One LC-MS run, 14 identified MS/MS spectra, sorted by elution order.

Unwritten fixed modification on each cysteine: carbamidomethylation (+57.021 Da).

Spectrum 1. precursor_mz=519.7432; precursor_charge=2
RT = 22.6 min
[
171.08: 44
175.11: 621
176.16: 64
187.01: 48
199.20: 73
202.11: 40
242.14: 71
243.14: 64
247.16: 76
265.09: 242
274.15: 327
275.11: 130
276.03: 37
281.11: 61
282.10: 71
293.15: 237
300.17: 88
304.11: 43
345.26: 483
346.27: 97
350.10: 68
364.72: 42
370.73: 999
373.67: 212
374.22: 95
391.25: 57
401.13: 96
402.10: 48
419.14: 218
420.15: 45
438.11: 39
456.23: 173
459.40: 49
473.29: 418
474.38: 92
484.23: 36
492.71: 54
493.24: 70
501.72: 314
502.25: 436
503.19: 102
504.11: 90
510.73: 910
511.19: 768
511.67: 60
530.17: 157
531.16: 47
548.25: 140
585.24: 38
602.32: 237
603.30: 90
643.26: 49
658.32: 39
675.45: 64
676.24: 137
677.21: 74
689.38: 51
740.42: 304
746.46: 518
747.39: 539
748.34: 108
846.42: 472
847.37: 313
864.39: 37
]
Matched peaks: y1 +R at 175.11, y2 +V at 274.15, y3 +A at 345.26, y4 +Q at 473.29, y5 +E at 602.32, y6 +S at 689.38, y7 +G at 746.46, y7^2 at 373.67, b2 +EY at 293.15, b3 +G at 350.10, b8 at 864.39, y4-NH3 at 456.23, y5-NH3 at 585.24, b4-H2O at 419.14, b5-H2O at 548.25, b6-H2O at 676.24, a2 at 265.09, precursor-H2O^2 at 510.73, b4-H2O M+1 at 420.15, y4 M+1 at 474.38, y5 M+1 at 603.30
Ranked matches:
1. EYGSEQAVR	99%

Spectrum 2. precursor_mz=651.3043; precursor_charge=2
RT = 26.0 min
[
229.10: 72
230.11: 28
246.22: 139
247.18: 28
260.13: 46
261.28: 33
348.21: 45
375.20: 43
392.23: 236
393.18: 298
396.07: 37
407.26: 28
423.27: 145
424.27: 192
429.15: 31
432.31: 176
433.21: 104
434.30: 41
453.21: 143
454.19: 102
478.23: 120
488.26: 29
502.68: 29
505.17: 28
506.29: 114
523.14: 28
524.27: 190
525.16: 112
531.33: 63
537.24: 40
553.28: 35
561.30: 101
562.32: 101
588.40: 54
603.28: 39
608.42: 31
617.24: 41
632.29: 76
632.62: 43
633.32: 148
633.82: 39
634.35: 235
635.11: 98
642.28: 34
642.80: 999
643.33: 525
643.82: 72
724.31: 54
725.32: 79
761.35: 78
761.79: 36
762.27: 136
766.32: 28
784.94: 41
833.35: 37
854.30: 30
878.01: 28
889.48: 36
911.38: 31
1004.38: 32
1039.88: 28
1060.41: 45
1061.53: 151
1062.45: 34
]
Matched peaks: y2 +AR at 246.22, y3 +E at 375.20, y4 +G at 432.31, y5 +E at 561.30, y6 +A at 632.29, y7 +E at 761.35, y9 +GA at 889.48, y12 +GGG at 1060.41, y2-NH3 at 229.10, b6-NH3 at 453.21, b7-NH3 at 524.27, b9-NH3 at 724.31, precursor-H2O^2 at 642.80
Ranked matches:
1. QLGGGGAEAEGEAR	99%

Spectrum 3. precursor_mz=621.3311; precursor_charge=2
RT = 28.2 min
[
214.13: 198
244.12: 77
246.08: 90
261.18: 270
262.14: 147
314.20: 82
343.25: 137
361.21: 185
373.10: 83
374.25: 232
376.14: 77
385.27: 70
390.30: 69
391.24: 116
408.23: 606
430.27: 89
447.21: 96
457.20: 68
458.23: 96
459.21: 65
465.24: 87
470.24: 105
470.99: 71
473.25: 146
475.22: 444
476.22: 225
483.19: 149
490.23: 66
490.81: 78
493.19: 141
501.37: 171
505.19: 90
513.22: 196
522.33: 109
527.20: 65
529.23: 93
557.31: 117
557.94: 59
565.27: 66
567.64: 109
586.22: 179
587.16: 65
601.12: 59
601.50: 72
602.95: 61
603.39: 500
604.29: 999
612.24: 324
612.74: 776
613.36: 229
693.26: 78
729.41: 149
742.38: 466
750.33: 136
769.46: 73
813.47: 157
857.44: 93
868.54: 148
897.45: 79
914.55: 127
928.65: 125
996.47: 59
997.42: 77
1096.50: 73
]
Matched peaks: y2 +AR at 246.08, y3 +Q at 374.25, y4 +V at 473.25, y6 +QQ at 729.41, y7 +Q at 857.44, y8 +A at 928.65, y9^2 +E at 529.23, b3 +ALE at 314.20, b4 +A at 385.27, b5 +Q at 513.22, b7 +QQ at 769.46, b8 +V at 868.54, b9 +Q at 996.47, precursor-H2O^2 at 612.74
Ranked matches:
1. ALEAQQQVQAR	99%

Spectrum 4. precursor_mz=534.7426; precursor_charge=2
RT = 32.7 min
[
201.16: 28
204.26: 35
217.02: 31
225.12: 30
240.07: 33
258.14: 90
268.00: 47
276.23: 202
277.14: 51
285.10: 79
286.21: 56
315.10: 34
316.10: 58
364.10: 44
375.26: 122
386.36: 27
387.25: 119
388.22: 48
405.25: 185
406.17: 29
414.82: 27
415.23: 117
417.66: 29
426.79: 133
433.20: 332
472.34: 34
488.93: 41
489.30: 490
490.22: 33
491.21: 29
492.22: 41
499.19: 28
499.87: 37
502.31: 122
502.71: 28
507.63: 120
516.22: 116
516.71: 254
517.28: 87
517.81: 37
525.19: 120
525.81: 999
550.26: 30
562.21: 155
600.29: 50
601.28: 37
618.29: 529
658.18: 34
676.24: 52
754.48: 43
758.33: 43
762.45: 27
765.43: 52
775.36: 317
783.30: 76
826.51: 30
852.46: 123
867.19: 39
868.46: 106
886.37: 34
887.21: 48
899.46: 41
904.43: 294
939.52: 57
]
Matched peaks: y2 +EK at 276.23, y3 +V at 375.26, y4 +N at 489.30, y5 +E at 618.29, y6 +F at 765.43, y7 +S at 852.46, y7^2 at 426.79, y8 +S at 939.52, b2 +ES at 217.02, y2-H2O at 258.14, y4-NH3 at 472.34, y5-H2O at 600.29, b4-H2O at 433.20, b5-H2O at 562.21, b6-H2O at 676.24, b7-H2O at 775.36, b8-H2O at 904.43, precursor-H2O^2 at 525.81, y4 M+1 at 490.22
Ranked matches:
1. ESSFENVEK	99%

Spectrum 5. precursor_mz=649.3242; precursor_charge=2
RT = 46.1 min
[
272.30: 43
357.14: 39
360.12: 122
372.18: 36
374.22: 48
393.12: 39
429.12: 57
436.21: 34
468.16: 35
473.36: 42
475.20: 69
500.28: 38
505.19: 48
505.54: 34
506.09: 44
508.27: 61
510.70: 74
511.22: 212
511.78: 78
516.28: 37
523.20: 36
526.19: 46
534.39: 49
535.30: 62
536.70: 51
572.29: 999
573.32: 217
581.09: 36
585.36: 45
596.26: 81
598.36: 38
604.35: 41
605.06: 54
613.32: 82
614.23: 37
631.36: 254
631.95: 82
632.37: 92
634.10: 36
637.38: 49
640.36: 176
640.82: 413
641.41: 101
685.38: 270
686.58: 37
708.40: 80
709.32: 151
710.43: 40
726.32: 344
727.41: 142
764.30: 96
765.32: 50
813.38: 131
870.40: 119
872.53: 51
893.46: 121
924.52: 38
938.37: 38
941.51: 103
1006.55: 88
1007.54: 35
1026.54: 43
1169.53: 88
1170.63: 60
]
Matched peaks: y3 +GQR at 360.12, y4 +D at 475.20, y5 +P at 572.29, y6 +L at 685.38, y7 +Q at 813.38, y8 +Q at 941.51, b4 at 357.14, b6 +QQ at 613.32, b7 +L at 726.32, b9 +PD at 938.37, y8-NH3 at 924.52, b5-NH3 at 468.16, b6-NH3 at 596.26, b7-H2O at 708.40, b7-NH3 at 709.32, a6 at 585.36, precursor-H2O^2 at 640.82, y5 M+1 at 573.32, b6 M+1 at 614.23, y6 M+1 at 686.58, b7-NH3 M+1 at 710.43, b7 M+1 at 727.41
Ranked matches:
1. GLGEQQLPDGQR	99%

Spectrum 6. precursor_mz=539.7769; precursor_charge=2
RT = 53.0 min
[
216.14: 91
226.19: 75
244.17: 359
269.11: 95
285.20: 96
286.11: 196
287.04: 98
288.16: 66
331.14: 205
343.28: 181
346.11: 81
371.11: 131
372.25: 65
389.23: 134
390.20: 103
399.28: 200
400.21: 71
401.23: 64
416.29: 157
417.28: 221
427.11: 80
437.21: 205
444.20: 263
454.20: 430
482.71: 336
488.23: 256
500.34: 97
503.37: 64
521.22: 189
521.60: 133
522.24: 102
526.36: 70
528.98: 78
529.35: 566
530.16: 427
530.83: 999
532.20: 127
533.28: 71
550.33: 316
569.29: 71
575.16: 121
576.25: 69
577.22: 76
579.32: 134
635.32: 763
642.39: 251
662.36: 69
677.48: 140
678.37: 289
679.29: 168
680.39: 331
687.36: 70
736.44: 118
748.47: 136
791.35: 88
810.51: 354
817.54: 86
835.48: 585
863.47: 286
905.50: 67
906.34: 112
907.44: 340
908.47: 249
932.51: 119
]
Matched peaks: y3 +AQK at 346.11, y4 +A at 417.28, y5 +A at 488.23, y6 +F at 635.32, y7 +I at 748.47, y8 +D at 863.47, b2 +TN at 216.14, b3 +D at 331.14, b4 +I at 444.20, b6 +FA at 662.36, b9 +AAQ at 932.51, y4-H2O at 399.28, b4-NH3 at 427.11, a4 at 416.29, precursor-H2O^2 at 530.83
Ranked matches:
1. TNDIFAAAQK	99%

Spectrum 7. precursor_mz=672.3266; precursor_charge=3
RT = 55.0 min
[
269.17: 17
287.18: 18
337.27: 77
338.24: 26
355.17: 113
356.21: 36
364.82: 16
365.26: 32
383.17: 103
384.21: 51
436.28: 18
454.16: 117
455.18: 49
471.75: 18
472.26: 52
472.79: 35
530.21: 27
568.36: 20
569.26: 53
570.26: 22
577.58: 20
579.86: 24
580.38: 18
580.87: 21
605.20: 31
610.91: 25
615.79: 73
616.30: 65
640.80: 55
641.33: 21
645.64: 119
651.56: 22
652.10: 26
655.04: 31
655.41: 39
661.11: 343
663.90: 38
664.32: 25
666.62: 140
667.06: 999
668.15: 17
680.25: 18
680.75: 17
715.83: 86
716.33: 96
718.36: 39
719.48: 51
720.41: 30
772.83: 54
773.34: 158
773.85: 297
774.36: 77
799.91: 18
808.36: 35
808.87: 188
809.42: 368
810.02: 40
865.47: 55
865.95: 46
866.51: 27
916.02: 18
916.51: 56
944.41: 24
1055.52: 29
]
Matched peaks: y6 at 718.36, y10^2 at 579.86, y13^2 +AEA at 715.83, y14^2 +D at 773.34, y15^2 +A at 808.87, b3 +QGT at 287.18, b4-NH3 at 383.17, b5-NH3 at 454.16, b6-NH3 at 569.26, precursor-H2O^3 at 666.62, b5-NH3 M+1 at 455.18, b6-NH3 M+1 at 570.26
Ranked matches:
1. QGTIADAEATDSHPIITM(+15.99)K	90%

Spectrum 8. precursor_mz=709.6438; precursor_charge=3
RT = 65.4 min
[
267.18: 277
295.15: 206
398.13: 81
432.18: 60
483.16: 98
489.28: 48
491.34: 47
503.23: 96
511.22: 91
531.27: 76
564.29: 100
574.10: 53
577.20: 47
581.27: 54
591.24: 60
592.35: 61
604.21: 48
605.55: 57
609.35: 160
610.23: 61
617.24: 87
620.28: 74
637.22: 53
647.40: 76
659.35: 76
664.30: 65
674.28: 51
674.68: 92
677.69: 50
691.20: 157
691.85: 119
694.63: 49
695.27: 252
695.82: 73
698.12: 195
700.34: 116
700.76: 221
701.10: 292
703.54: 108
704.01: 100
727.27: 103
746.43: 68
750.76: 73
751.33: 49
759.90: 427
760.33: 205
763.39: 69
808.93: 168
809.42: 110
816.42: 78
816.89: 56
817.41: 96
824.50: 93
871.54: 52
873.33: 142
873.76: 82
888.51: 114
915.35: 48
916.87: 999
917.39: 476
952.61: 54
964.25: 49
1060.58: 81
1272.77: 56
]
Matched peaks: y8 at 871.54, y11^2 +CSD at 617.24, y13^2 +GV at 695.27, y14^2 +E at 759.90, y15^2 +I at 816.42, y16^2 +N at 873.33, y17^2 +S at 916.87, b2 +FF at 295.15, b5 +SNI at 609.35, b5-H2O at 591.24, b5-NH3 at 592.35, a2 at 267.18, a5 at 581.27, precursor-H2O^3 at 704.01, b5 M+1 at 610.23
Ranked matches:
1. FFSNIEGVCSDCPAHTSAK	90%

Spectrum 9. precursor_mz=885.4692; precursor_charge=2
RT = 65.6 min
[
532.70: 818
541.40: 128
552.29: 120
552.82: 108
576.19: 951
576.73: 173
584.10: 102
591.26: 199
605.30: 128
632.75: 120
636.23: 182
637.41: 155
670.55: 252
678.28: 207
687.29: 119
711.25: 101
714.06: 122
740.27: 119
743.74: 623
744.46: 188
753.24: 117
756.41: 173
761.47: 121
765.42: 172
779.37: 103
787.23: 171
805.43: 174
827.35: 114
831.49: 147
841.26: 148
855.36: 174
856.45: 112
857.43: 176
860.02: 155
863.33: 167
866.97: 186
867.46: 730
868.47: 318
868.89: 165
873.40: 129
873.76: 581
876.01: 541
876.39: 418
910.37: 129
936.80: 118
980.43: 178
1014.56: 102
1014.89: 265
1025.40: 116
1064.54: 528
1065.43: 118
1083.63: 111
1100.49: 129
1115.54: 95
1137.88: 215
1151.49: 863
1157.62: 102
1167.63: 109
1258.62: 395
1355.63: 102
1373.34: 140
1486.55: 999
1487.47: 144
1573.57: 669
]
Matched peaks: y6 at 670.55, y10 at 1014.89, y12 +ED at 1258.62, b7 at 756.41, b11 at 1100.49, b11-NH3 at 1083.63, precursor-H2O^2 at 876.01
Ranked matches:
1. AAQLKEDSAADLATIPR	90%

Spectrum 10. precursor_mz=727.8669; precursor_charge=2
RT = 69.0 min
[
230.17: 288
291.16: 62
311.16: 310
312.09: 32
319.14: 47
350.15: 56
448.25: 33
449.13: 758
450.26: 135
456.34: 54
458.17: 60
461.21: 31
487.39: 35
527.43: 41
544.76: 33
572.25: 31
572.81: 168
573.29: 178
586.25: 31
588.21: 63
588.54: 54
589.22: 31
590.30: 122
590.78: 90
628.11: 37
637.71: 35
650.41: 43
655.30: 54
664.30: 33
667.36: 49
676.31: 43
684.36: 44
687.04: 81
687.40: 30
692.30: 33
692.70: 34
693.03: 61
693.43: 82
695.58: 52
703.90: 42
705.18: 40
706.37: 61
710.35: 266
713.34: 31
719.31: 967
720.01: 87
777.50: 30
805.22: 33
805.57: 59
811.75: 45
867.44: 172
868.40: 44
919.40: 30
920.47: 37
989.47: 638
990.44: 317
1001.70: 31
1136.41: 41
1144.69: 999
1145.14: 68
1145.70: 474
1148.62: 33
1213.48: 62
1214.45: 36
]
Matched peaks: y3 +ATK at 319.14, y7 at 805.57, y8 +N at 919.40, y10 +PQ at 1144.69, y10^2 at 573.29, b2 +YM(+15.99) at 311.16, b5 +PQN at 650.41, b9 at 1136.41, y2-H2O at 230.17, y5-H2O at 527.43
Ranked matches:
1. YM(+15.99)PQNPYLIATK	90%

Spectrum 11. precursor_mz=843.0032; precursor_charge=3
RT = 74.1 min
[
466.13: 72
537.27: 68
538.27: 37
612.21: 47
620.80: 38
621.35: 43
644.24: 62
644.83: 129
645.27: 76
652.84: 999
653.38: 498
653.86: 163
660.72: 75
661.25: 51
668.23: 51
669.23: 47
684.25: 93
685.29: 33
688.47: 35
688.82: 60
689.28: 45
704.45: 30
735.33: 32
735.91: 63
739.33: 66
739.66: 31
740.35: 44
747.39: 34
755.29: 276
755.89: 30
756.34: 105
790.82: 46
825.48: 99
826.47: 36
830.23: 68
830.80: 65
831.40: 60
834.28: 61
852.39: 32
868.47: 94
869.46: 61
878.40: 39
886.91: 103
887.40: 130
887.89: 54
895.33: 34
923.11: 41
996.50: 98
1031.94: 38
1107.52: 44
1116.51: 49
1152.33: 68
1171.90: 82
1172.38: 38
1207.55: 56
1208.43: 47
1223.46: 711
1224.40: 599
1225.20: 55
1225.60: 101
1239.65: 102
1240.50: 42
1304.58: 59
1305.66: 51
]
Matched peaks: y3 +CMR at 466.13, y4 +A at 537.27, y5 +M(+15.99) at 684.25, y6 +A at 755.29, y7 +L at 868.47, y8 +Q at 996.50, y10 +PN at 1207.55, y11 +P at 1304.58, y11^2 at 652.84, y12^2 +A at 688.47, y19^2 at 1171.90, b9 at 1152.33, b10 +A at 1223.46, b10^2 at 612.21, b11^2 +P at 660.72, b15^2 at 886.91, y5 M+1 at 685.29, y7 M+1 at 869.46, y10 M+1 at 1208.43, b10 M+1 at 1224.40, y11 M+1 at 1305.66
Ranked matches:
1. GQEMCDHYMAPPNQLAM(+15.99)ACMR	98%

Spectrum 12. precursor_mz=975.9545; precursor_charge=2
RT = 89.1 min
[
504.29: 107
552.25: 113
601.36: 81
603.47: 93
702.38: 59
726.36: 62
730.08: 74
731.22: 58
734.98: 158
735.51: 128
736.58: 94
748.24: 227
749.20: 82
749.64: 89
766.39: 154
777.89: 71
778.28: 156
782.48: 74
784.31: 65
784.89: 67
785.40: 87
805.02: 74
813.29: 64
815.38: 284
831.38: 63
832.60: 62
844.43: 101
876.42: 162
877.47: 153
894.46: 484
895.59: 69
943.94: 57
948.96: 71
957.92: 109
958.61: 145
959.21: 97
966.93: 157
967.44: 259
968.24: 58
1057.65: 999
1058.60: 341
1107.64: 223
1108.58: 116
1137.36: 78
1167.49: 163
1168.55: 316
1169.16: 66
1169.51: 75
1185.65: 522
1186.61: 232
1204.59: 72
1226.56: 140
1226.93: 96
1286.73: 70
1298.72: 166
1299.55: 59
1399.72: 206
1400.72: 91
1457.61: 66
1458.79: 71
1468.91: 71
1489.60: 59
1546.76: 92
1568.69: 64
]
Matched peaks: y5 at 504.29, y6 +V at 603.47, y8 +DI at 831.38, y10 +PE at 1057.65, y11 +Q at 1185.65, y12 +I at 1298.72, y13 +T at 1399.72, y14 +F at 1546.76, b5 at 552.25, b7 +TI at 766.39, b8 +Q at 894.46, y11-NH3 at 1168.55, b8-H2O at 876.42, precursor-H2O^2 at 966.93, b8 M+1 at 895.59, y10 M+1 at 1058.60, y11 M+1 at 1186.61, y12 M+1 at 1299.55, y13 M+1 at 1400.72
Ranked matches:
1. M(+15.99)GAEFTIQPEDIVGGNEK	90%

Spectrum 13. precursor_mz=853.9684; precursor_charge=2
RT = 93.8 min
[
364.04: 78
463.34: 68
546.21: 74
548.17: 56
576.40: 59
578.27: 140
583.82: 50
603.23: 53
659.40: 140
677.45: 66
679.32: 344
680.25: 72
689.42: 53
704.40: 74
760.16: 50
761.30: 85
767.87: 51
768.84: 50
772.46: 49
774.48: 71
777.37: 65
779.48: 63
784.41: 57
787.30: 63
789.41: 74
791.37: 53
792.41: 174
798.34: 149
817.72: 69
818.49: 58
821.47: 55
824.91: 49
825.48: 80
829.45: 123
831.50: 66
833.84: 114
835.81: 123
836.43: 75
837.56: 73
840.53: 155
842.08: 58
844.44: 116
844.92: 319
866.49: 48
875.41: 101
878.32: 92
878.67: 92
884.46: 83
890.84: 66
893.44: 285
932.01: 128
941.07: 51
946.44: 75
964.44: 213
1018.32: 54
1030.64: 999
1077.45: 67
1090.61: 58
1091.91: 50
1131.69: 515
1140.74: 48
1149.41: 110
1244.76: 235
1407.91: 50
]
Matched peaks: y6 at 689.42, y9 +PML at 1030.64, y10 +T at 1131.69, y11 +L at 1244.76, y12 +Y at 1407.91, y12^2 at 704.40, b4 at 463.34, b5 +L at 576.40, b6 +T at 677.45, b7 +P at 774.48, y7-H2O at 784.41, b6-H2O at 659.40, precursor-H2O^2 at 844.92
Ranked matches:
1. VAEYLTPMLTEALKK	99%

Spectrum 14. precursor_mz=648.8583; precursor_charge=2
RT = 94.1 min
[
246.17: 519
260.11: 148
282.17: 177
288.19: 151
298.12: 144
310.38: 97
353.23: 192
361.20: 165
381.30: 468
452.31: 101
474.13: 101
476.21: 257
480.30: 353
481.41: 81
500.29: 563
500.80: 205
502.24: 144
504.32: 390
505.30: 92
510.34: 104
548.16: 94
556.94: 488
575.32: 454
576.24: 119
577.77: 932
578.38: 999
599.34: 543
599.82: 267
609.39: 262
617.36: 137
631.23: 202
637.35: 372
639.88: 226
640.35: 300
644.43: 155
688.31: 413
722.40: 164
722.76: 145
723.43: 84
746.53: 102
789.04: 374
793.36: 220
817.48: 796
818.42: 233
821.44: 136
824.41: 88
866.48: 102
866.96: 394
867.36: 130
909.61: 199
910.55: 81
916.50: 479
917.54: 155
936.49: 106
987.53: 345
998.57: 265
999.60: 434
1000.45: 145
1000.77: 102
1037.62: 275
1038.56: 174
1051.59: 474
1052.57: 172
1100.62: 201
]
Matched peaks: y2 +AR at 246.17, y3 +D at 361.20, y4 +D at 476.21, y5 +V at 575.32, y6 +I at 688.31, y7 +E at 817.48, y8 +V at 916.50, y9 +A at 987.53, y10 +L at 1100.62, y11^2 +P at 599.34, b3 +VPL at 310.38, b4 +A at 381.30, b5 +V at 480.30, b6 +E at 609.39, b7 +I at 722.40, b8 +V at 821.44, b9 +D at 936.49, b10 +D at 1051.59, a3 at 282.17, a4 at 353.23, a5 at 452.31, precursor-H2O^2 at 640.35, b5 M+1 at 481.41, y5 M+1 at 576.24, y7 M+1 at 818.42, y8 M+1 at 917.54, b10 M+1 at 1052.57
Ranked matches:
1. VPLAVEIVDDAR	99%

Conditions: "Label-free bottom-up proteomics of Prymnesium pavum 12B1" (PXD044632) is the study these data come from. The sample comes from Prymnesium parvum. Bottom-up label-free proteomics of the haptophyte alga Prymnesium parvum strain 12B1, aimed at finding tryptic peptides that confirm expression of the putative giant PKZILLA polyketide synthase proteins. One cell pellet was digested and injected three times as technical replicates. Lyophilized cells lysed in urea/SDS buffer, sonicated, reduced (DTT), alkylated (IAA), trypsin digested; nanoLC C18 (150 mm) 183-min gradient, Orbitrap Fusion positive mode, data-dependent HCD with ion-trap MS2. Conditions of this sample: strain: 12B1; material: lyophilized cell pellet; extract: tryptic peptides (urea/SDS lysate). The proteins had been digested by trypsin. Mass spectrometer Orbitrap Fusion, fragmentation CID. Fragment tolerance: 0.5 m/z.